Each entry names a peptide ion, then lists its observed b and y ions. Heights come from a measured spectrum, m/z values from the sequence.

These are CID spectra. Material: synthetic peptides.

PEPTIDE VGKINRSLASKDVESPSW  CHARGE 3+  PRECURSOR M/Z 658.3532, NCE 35
205.0972 60 y(1)
285.1921 9 b(3)
292.1292 49 y(2)
334.7137 7 b(6)^2
378.2298 7 b(7)^2
389.1819 140 y(3)
398.2762 20 b(4)
434.7718 21 b(8)^2
470.2903 38 b(9)^2
474.2271 7 y(8)^2
476.2140 101 y(4)
512.3191 14 b(5)
513.8063 23 b(10)^2
553.2617 16 y(10)^2
577.8538 22 b(11)^2
605.2566 54 y(5)
609.8037 43 y(11)^2
635.3673 92 b(12)^2
653.3197 1 y(12)^2
668.4202 17 b(6)
684.9016 121 b(13)^2
704.3250 30 y(6)
731.3702 11 y(13)^2
749.4229 391 b(14)^2
755.4523 13 b(7)
788.3917 70 y(14)^2
792.9388 676 b(15)^2
819.3519 16 y(7)
841.4652 95 b(16)^2
844.9338 97 y(15)^2
868.5363 50 b(8)
884.9813 999 b(17)^2
908.9813 28 y(16)^2
937.4919 23 y(17)^2
939.5734 44 b(9)
947.4469 7 y(8)
1026.6055 18 b(10)
1034.4789 17 y(9)
1105.5160 22 y(10)
1154.7004 5 b(11)
1218.6001 2 y(11)
1269.7274 2 b(12)
1305.6321 1 y(12)
1368.7958 1 b(13)
1497.8384 1 b(14)
1584.8704 1 b(15)

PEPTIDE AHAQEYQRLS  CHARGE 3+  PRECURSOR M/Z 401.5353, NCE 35
188.1212 1 y(3)^2
204.6031 5 b(4)^2
209.1033 21 b(2)
219.1339 27 y(2)
252.1505 54 y(4)^2
269.1244 128 b(5)^2
280.1404 19 b(3)
333.6821 207 y(5)^2
350.6561 441 b(6)^2
375.2350 253 y(3)
408.1990 63 b(4)
414.6854 132 b(7)^2
462.2327 5 y(7)^2
492.7359 136 b(8)^2
497.7513 9 y(8)^2
503.2936 999 y(4)
537.2416 375 b(5)
549.2780 381 b(9)^2
566.2807 1 y(9)^2
666.3569 98 y(5)
700.3049 42 b(6)
795.3995 3 y(6)
828.3635 1 b(7)

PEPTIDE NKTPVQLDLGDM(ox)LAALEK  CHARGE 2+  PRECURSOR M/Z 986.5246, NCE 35
276.1554 25 y(2)
344.1928 582 b(3)
389.2395 356 y(3)
441.2456 14 b(4)
460.2766 432 y(4)
482.2444 20 y(9)^2
505.2875 57 b(9)^2
531.3137 260 y(5)
538.7864 57 y(10)^2
540.3140 183 b(5)
591.3117 30 b(11)^2
596.2999 48 y(11)^2
644.3978 170 y(6)
664.8294 9 b(12)^2
668.3726 168 b(6)
716.8712 78 y(13)^2
721.3714 104 b(13)^2
766.4055 108 y(14)^2
781.4567 407 b(7)
791.4332 612 y(7)
792.4085 902 b(15)^2
896.4836 999 b(8)
906.4601 251 y(8)
929.5032 352 y(17)^2
963.4816 670 y(9)
1009.5677 111 b(9)
1066.5891 70 b(10)
1076.5657 913 y(10)
1181.6161 571 b(11)
1191.5925 540 y(11)
1304.6766 589 y(12)
1328.6515 79 b(12)
1432.7352 197 y(13)
1441.7356 83 b(13)
1512.7727 107 b(14)
1531.8036 45 y(14)
1583.8098 138 b(15)
1628.8564 697 y(15)
1696.8938 40 b(16)
1729.9041 105 y(16)
1825.9364 13 b(17)

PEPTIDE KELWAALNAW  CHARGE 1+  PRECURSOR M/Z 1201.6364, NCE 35
371.2289 34 b(3)
390.1772 4 y(3)
503.2613 12 y(4)
557.3082 81 b(4)
574.2984 16 y(5)
628.3453 144 b(5)
645.3355 14 y(6)
699.3824 221 b(6)
812.4665 563 b(7)
831.4148 57 y(7)
926.5094 268 b(8)
944.4988 30 y(8)
997.5466 999 b(9)
1073.5415 11 y(9)

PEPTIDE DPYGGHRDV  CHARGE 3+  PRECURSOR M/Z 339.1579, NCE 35
118.0863 2 y(1)
195.1108 19 y(3)^2
213.0870 104 b(2)
233.1132 7 y(2)
263.6403 11 y(4)^2
292.1510 21 y(5)^2
320.6617 351 y(6)^2
376.1503 23 b(3)
389.2143 14 y(3)
392.1803 5 b(7)^2
402.1934 999 y(7)^2
433.1718 3 b(4)
449.6937 7 b(8)^2
450.7198 162 y(8)^2
490.1932 2 b(5)
526.2732 2 y(4)
583.2947 5 y(5)
640.3162 7 y(6)

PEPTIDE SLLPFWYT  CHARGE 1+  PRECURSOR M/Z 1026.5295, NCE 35
314.2074 6 b(3)
411.2602 8 b(4)
469.2082 24 y(3)
558.3286 41 b(5)
616.2766 4 y(4)
713.3293 999 y(5)
744.4079 466 b(6)
826.4134 177 y(6)
907.4713 567 b(7)
939.4974 1 y(7)

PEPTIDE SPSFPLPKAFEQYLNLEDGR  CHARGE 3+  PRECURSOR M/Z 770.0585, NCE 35
232.1404 15 y(2)
272.1241 7 b(3)
295.1506 1 y(5)^2
347.1674 24 y(3)
352.1721 2 y(6)^2
408.7141 3 y(7)^2
419.1925 63 b(4)
463.2607 2 b(9)^2
476.2100 70 y(4)
490.2458 9 y(8)^2
516.2453 7 b(5)
554.2751 8 y(9)^2
589.2940 48 y(5)
601.3162 10 b(11)^2
618.7964 2 y(10)^2
629.3293 50 b(6)
665.3455 20 b(12)^2
703.3369 195 y(6)
726.3821 6 b(7)
727.8492 3 y(12)^2
746.8772 63 b(13)^2
791.8966 3 y(13)^2
803.4192 45 b(14)^2
816.4210 109 y(7)
840.4230 81 y(14)^2
854.4771 8 b(8)
896.9650 31 y(15)^2
916.9827 51 b(16)^2
925.5142 9 b(9)
945.4915 999 y(16)^2
979.4843 57 y(8)
981.5040 32 b(17)^2
1019.0256 91 y(17)^2
1039.0175 44 b(18)^2
1062.5416 108 y(18)^2
1072.5826 9 b(10)
1107.5430 22 y(9)
1111.0680 2 y(19)^2
1201.6252 8 b(11)
1236.5854 6 y(10)
1329.6837 8 b(12)
1383.6539 2 y(11)
1454.6910 3 y(12)
1492.7471 4 b(13)
1605.8312 3 b(14)

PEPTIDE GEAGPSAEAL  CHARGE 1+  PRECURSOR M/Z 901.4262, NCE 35
258.1085 6 b(3)
315.1299 6 b(4)
332.1816 3 y(3)
403.2187 7 y(4)
412.1827 19 b(5)
490.2508 4 y(5)
499.2147 77 b(6)
570.2518 264 b(7)
587.3035 338 y(6)
644.3250 427 y(7)
699.2944 638 b(8)
715.3621 518 y(8)
770.3315 999 b(9)
844.4047 7 y(9)

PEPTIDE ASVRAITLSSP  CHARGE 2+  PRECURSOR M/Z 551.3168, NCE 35
159.0764 3 b(2)
203.1026 144 y(2)
243.1452 12 b(5)^2
258.1448 12 b(3)
290.1347 106 y(3)
350.2110 5 b(7)^2
403.2187 60 y(4)
406.7531 19 b(8)^2
414.2459 37 b(4)
450.2691 73 b(9)^2
472.2822 39 y(9)^2
485.2831 242 b(5)
493.7851 387 b(10)^2
504.2664 184 y(5)
515.7982 40 y(10)^2
598.3671 229 b(6)
617.3505 9 y(6)
688.3876 25 y(7)
699.4148 104 b(7)
812.4988 308 b(8)
844.4887 7 y(8)
899.5309 376 b(9)
943.5571 5 y(9)
986.5629 999 b(10)

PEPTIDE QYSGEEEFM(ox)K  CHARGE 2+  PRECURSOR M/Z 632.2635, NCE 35
292.1292 155 b(2)
294.1482 160 y(2)
350.1545 2 y(5)^2
379.1612 57 b(3)
414.6758 38 y(6)^2
436.1827 12 b(4)
441.2166 456 y(3)
443.1866 34 y(7)^2
486.7026 896 y(8)^2
565.2253 50 b(5)
568.2343 108 y(9)^2
570.2592 623 y(4)
694.2679 37 b(6)
699.3018 999 y(5)
823.3104 43 b(7)
828.3444 205 y(6)
885.3658 407 y(7)
970.3788 29 b(8)
972.3979 711 y(8)
1117.4143 99 b(9)
1135.4612 48 y(9)

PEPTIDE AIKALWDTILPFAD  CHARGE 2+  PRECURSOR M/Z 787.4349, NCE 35
313.2234 12 b(3)
352.1503 17 y(3)
384.2605 14 b(4)
449.2031 661 y(4)
450.2529 131 b(8)^2
497.3446 80 b(5)
506.7949 4 b(9)^2
562.2871 281 y(5)
563.3370 79 b(10)^2
611.8633 14 b(11)^2
675.3712 18 y(6)
683.4239 149 b(6)
685.3976 81 b(12)^2
695.3743 19 y(12)^2
720.9161 118 b(13)^2
751.9163 5 y(13)^2
776.4189 23 y(7)
798.4509 40 b(7)
891.4458 84 y(8)
899.4985 27 b(8)
1012.5826 300 b(9)
1077.5251 120 y(9)
1125.6666 999 b(10)
1190.6093 15 y(10)
1222.7194 9 b(11)
1261.6464 40 y(11)
1369.7878 26 b(12)
1389.7413 9 y(12)
1440.8250 1 b(13)

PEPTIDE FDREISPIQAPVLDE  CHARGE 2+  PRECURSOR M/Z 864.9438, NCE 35
263.0874 11 y(2)
263.1026 11 b(2)
376.1714 71 y(3)
419.2037 16 b(3)
475.2399 8 y(4)
543.7825 3 b(9)^2
548.2463 40 b(4)
572.2926 645 y(5)
579.3011 21 b(10)^2
627.8275 30 b(11)^2
643.3297 424 y(6)
661.3304 470 b(5)
677.3617 145 b(12)^2
733.8961 368 y(13)^2
733.9037 368 b(13)^2
748.3624 594 b(6)
771.3883 151 y(7)
791.4096 182 y(14)^2
791.4172 182 b(14)^2
845.4152 8 b(7)
884.4724 9 y(8)
958.4993 282 b(8)
981.5251 491 y(9)
1068.5571 420 y(10)
1086.5579 579 b(9)
1157.5950 999 b(10)
1181.6412 17 y(11)
1254.6477 6 b(11)
1310.6838 15 y(12)
1353.7162 180 b(12)
1466.7849 29 y(13)
1466.8002 29 b(13)
1581.8119 1 y(14)
1581.8271 1 b(14)

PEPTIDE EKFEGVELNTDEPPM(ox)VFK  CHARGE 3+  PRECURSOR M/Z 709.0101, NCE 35
258.1448 17 b(2)
270.6461 3 y(4)^2
294.1812 93 y(2)
296.1423 5 b(5)^2
319.1725 19 y(5)^2
345.6765 30 b(6)^2
367.6989 342 y(6)^2
393.2496 62 y(3)
405.2133 46 b(3)
432.2202 22 y(7)^2
466.7398 36 b(8)^2
489.7337 46 y(8)^2
523.7613 54 b(9)^2
534.2559 67 b(4)
540.2575 111 y(9)^2
540.2850 111 y(4)
574.2852 166 b(10)^2
591.2773 27 b(5)
597.2790 114 y(10)^2
631.7986 246 b(11)^2
637.3378 131 y(5)
653.8210 79 y(11)^2
690.3457 655 b(6)
696.3199 253 b(12)^2
718.3423 42 y(12)^2
734.3906 999 y(6)
744.8463 14 b(13)^2
793.3727 2 b(14)^2
796.3873 73 y(14)^2
819.3883 105 b(7)
863.4332 360 y(7)
866.8904 64 b(15)^2
916.4246 144 b(16)^2
932.4724 93 b(8)
934.4427 49 y(16)^2
978.4601 293 y(8)
989.9588 127 b(17)^2
998.4902 4 y(17)^2
1046.5153 105 b(9)
1079.5078 129 y(9)
1147.5630 25 b(10)
1193.5507 43 y(10)
1262.5900 31 b(11)
1306.6348 2 y(11)
1391.6326 88 b(12)
1435.6774 1 y(12)

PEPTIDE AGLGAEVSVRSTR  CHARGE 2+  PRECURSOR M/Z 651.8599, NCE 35
242.1499 62 b(3)
276.1666 93 y(2)
299.1714 75 b(4)
353.2037 169 y(6)^2
363.1987 296 y(3)
370.2085 97 b(5)
402.7379 999 y(7)^2
467.2592 164 y(8)^2
499.2511 247 b(6)
502.7778 387 y(9)^2
514.2802 63 b(11)^2
519.2997 109 y(4)
531.2885 535 y(10)^2
587.8306 435 y(11)^2
598.3195 393 b(7)
616.3413 352 y(12)^2
618.3682 76 y(5)
685.3515 51 b(8)
705.4002 569 y(6)
784.4199 44 b(9)
804.4686 455 y(7)
933.5112 159 y(8)
940.5211 294 b(10)
1004.5483 54 y(9)
1027.5531 195 b(11)
1061.5698 112 y(10)
1128.6007 517 b(12)
1174.6538 42 y(11)